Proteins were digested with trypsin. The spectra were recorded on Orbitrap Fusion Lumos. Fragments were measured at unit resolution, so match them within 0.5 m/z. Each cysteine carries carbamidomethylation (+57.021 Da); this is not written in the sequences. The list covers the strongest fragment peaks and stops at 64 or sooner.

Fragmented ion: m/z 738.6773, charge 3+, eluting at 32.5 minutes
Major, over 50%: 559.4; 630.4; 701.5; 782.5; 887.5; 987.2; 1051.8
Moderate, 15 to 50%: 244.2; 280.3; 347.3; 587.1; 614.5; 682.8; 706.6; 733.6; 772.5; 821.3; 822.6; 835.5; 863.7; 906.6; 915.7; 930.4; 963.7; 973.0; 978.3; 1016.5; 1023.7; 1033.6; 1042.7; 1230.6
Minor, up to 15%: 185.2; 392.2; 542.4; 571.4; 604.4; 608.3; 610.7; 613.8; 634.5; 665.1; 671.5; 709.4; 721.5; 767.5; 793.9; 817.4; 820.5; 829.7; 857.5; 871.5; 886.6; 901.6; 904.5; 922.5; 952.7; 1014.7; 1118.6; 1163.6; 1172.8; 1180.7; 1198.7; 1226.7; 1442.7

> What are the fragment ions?
347.3 y3 +ATR, 559.4 y5 +PD, 280.3 y5(2+), 630.4 y6 +A, 701.5 y7 +A, 772.5 y8 +A, 887.5 y9 +D, 1016.5 y10 +E, 1163.6 y11 +F, 822.6 y15(2+), 571.4 b6, 835.5 b8 +YT, 1198.7 b11 +SEF, 1442.7 b13 +ED, 542.4 y5-NH3, 817.4 b8-H2O, 904.5 b9-H2O, 1033.6 b10-H2O, 1180.7 b11-H2O, 185.2 a2, 922.5 b9 or y17(2+)

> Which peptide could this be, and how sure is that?
LVTGAEYTSEFEDAAAPDATR
Conf.: 99%

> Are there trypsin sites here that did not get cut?
None present.

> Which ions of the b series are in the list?
b6, b8, b11 and b13.

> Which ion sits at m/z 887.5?
The ion observed at m/z 887.5 is y9. It represents the last 9 residues (DAAAPDATR), charge 1+.

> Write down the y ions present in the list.
y3, y5, y6, y7, y8, y9, y10, y11 and y15.